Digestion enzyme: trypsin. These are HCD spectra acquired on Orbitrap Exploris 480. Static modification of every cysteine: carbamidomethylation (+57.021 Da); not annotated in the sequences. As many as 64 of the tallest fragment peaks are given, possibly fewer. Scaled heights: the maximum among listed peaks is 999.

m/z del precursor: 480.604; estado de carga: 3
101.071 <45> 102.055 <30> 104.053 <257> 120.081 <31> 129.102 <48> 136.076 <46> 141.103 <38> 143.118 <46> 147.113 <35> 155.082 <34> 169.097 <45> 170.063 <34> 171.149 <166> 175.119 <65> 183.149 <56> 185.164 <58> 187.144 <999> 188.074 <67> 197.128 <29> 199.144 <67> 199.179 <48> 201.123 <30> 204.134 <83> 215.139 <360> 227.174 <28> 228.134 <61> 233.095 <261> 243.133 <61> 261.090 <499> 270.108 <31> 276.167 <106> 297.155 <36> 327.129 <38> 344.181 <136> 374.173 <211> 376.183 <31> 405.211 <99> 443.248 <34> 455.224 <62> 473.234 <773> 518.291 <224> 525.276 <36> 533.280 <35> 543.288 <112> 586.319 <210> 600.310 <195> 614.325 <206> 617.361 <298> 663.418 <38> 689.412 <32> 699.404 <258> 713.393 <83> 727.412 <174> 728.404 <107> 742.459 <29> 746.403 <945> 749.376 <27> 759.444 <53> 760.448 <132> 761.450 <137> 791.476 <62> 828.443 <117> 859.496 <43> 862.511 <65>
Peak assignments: y1 +K (147.113), y2 +G (204.134), y7 (600.310), y8 +I (713.393), b5 (543.288), b6 +A (614.325), b7 +L (727.412), y1-H2O (129.102), b5-H2O (525.276)
Interpretation: RGDITALIGPNGAGK
Conf.: 0.90
Cleavages seen: 6 of 14 | Residues whose order the peaks leave open: R1-T5, G9-A13
Apparently also in the isolation window: TLEVLETR/2 at m/z 480.77, with y1 (175.119), b2 (215.139), y2 (276.167), b3 (344.181), y3 (405.211), b4 (443.248), y4 (518.291), y5 (617.361), y6 (746.403)